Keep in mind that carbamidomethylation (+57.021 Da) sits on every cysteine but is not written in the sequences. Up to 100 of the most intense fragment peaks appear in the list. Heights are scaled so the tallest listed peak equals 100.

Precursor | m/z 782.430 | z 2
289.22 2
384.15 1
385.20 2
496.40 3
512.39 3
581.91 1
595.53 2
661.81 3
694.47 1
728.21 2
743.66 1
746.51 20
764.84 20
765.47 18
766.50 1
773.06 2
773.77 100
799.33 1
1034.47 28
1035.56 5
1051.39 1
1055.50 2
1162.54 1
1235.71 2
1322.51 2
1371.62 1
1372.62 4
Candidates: {"QLCKPGDAVVALHR": "99%"}
Modified residues: only the fixed ones
Calculated monoisotopic mass: 1562.8351 Da
Matched intensity: 75%
Bond coverage: 6 of 13
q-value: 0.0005
Protein's organism: Oryza sativa
Neutral mass: 1562.845 Da
Stretches of unproven order: Q1-L2, C3-K4, P5-D7, A11-R14
Peaks accounted for: 773.77 is precursor-H2O++, 1034.47 is y(10), 765.47 is y(7), 1035.56 is y(10) M+1, 1372.62 is b(13)-NH3, 661.81 is y(12)++, 512.39 is b(4)-H2O, 496.40 is y(4), 385.20 is b(3)-NH3, 595.53 is y(5), 766.50 is y(7) M+1, 799.33 is b(7), 384.15 is b(3)-H2O, 694.47 is y(6)

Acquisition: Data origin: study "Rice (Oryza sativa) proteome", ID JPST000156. The sample was prepared from Oryza sativa. Protease for the digest: trypsin. Run on LTQ Orbitrap. Expect fragment mass errors of up to 0.5 m/z.